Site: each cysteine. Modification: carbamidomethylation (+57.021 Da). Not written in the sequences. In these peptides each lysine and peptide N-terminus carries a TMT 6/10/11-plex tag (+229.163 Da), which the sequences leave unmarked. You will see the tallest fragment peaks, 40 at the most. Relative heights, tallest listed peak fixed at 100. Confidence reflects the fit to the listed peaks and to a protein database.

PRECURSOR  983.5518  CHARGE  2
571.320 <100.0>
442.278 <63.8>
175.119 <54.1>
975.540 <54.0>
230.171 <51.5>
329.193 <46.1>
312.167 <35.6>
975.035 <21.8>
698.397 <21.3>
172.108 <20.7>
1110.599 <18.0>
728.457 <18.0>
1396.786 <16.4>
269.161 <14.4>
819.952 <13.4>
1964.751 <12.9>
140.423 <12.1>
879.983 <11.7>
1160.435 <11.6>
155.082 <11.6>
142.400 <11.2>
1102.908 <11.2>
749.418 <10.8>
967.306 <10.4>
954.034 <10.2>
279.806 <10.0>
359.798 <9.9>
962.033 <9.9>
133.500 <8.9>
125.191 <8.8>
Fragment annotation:
| m/z | ion |
|---|---|
| 155.082 | internal PG |
| 175.119 | y1 |
| 230.171 | intact tag |
| 312.167 | y3-NH3 |
| 329.193 | y3 |
| 442.278 | y4 |
| 571.320 | y5 |
| 698.397 | b10²⁺ |
| 728.457 | b4 |
| 975.035 | prec-NH3²⁺ |
Rank 1: TQLREPVLNDELPGR (probable)
Modified residues: only the fixed ones
Molecular formula: C82[13C]4H145N24[15N]O27
From protein: Flavin-containing monooxygenase 1 (Fmo1, P50285)
Residues: 277-291
Neutral mass: 1965.089 Da
Residues whose order the peaks leave open: T1-R4, E5-D10, P13-G14

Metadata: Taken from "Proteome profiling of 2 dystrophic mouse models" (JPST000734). The material is from Mus musculus. Experimental condition: strain: C57BL/6 background; material: tibialis anterior muscle; health: mixed: healthy and Duchenne muscular dystrophy models; time: 80 weeks of age; multiplexed genotypes: wild type, mdx, mdx52 (3 mice each); fraction: IEF fraction 67. Protease for the digest: trypsin. Which instrument and fragmentation? Q Exactive and HCD.